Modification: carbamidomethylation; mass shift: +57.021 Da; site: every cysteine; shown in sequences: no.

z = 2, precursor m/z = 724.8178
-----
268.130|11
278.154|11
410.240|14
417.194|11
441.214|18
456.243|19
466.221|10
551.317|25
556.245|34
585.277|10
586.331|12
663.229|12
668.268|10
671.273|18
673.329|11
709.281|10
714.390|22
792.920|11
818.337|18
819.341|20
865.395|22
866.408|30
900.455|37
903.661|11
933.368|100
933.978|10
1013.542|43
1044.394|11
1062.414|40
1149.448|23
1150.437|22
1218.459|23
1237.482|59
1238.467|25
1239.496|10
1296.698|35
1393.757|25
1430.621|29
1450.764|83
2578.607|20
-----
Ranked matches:
1) LVSSEN(deam)FDDYMK	0.99
Mods: deamidation on N6
Elemental formula: C63H93N13O24S
Cleavages seen: 9 of 11
Residues the ladder does not order: V2-S3, M11-K12
Annotated peaks: y7 (933.368), y8 (1062.414), y4 (556.245), y9 (1149.448), y10-H2O (1218.459), y6 (818.337), y5 (671.273), y3 (441.214), y8-H2O (1044.394), y2 (278.154), y11(2+) (668.268)

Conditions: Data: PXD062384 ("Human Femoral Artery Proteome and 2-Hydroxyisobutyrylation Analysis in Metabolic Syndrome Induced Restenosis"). The sample was prepared from Homo sapiens. Digestion was done with trypsin. Instrument for these spectra: timsTOF Pro. These are deconvoluted peaks, so an ion of higher charge, the precursor included, can appear at its 1+ m/z.